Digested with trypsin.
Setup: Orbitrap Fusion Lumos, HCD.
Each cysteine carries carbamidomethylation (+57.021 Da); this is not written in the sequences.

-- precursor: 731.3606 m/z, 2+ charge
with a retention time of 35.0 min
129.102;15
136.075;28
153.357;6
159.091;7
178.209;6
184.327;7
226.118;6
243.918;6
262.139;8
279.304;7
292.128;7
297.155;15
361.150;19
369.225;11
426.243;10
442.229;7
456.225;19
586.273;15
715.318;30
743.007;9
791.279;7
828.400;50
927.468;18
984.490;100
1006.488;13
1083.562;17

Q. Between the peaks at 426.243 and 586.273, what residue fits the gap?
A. With a residue mass of 160.031, cysteine (C) with carbamidomethylation matches the gap of 160.030.

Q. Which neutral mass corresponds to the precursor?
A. The expression (m/z − 1.00728) × 2 evaluates to 1460.707 Da.

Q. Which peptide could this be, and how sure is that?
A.
1. AGYSVGVIECGPPR, confident, 99%

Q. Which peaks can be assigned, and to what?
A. y3+ = 369.225, y4+ = 426.243, y5+ = 586.273, y6+ = 715.318, y7+ = 828.400, y8+ = 927.468, y9+ = 984.490, y10+ = 1083.562, b3+ = 292.128, b4-H2O+ = 361.150, immonium Y = 136.075

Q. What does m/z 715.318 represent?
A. m/z 715.318 = y6+; the last 6 residues (ECGPPR), charge 1+.

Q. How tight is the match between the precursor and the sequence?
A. Calculated m/z: 731.3614; error: -1.1 ppm.